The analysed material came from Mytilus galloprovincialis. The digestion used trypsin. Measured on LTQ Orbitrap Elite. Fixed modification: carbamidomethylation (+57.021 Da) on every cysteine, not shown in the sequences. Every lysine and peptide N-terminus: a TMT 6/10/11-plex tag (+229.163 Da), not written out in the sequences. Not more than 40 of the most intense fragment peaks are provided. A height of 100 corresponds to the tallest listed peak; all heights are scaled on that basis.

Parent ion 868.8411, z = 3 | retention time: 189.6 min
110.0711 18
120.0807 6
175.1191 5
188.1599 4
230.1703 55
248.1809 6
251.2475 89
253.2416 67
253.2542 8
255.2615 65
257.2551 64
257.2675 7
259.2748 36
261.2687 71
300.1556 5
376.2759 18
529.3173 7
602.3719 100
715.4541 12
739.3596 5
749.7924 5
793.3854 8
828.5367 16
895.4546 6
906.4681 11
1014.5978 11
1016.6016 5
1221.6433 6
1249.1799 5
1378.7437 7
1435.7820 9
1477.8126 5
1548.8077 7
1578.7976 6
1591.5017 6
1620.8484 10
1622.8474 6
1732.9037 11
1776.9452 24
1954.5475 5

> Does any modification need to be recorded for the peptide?
No.

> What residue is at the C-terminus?
Lysine, i.e. K.

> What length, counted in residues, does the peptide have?
18 residues.

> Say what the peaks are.
cleaved tag at 230.1703 | int. LAD at 300.1556 | y1 at 376.2759 | y3 at 602.3719 | y4 at 715.4541 | b6 at 793.3854 | y5 at 828.5367 | b7 at 906.4681 | y7 at 1014.5978 | b9 at 1378.7437 | b10 at 1477.8126 | b13 at 1776.9452

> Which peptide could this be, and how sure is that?
SSSSTNLKDVLADLIPEK
Probability: 0.99
Also possible: none

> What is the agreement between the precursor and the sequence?
The mass error is +0.9 ppm, as the calculated m/z is 868.8403.

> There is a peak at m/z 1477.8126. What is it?
The peak at m/z 1477.8126 is the ion b10, which here means the first 10 residues (SSSSTNLKDV), charge 1+.

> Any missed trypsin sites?
Total missed: 1 (after K8).

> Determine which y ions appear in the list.
y1, y3, y4, y5 and y7.